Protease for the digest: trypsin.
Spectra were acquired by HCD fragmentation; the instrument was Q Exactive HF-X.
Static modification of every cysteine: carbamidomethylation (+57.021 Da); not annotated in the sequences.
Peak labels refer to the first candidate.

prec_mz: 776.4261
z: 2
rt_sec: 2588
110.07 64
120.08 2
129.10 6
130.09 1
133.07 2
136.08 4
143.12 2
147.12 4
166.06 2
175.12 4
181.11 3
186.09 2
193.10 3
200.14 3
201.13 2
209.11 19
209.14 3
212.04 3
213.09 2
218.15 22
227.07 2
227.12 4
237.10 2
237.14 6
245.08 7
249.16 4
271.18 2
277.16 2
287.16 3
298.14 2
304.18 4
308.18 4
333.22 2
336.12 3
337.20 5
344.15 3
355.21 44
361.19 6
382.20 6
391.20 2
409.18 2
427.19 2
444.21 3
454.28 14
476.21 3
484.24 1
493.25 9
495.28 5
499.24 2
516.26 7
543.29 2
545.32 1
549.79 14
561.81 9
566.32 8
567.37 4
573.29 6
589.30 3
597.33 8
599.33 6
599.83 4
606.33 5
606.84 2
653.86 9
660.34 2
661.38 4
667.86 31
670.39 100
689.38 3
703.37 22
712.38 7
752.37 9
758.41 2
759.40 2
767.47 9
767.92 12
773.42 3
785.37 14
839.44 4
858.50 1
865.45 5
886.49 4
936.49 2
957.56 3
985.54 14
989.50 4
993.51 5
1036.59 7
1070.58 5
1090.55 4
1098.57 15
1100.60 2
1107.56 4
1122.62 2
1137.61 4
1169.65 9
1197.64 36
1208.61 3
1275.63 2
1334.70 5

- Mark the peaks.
  y_1 +K (147.12), y_2 +A (218.15), y_3 +H (355.21), y_4 +V (454.28), y_5 +I (567.37), y_10 (1036.59), y_12++ +FR (670.39), b_2 +PD (213.09), b_4 +FR (516.26), b_7 +PGD (785.37), b_9++ +TV (493.25), b_10 +I (1098.57), b_10++ (549.79), b_11 +V (1197.64), b_12 +H (1334.70), b_12++ (667.86), b_13++ +A (703.37), y_1-H2O (129.10), y_1-NH3 (130.09), y_2-H2O (200.14), y_2-NH3 (201.13), y_3-H2O (337.20), y_12-H2O++ (661.38), b_4-NH3 (499.24), b_9-H2O++ (484.24), a_10 (1070.58), a_11 (1169.65), precursor-NH3++ (767.92), int(HA-CO) (181.11), int(HA) (209.11), int(VH) (237.14), int(FR) (304.18), int(VHA) (308.18), imm(H) (110.07), imm(F) (120.08)

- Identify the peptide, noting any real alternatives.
    PDFRPGDTVIVHAK 0.99

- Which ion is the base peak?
  m/z: 670.39 | Ion: y_12++ | Description: the last 12 residues (FRPGDTVIVHAK), charge 2+

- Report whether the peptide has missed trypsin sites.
  None were missed.

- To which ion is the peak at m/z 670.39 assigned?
  The ion y_12++ accounts for m/z 670.39: the last 12 residues (FRPGDTVIVHAK), charge 2+.

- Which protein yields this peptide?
  Large ribosomal subunit protein bL19 (rplS, A0A1D2L9U0, Brochothrix thermosphacta), residues 17 to 30.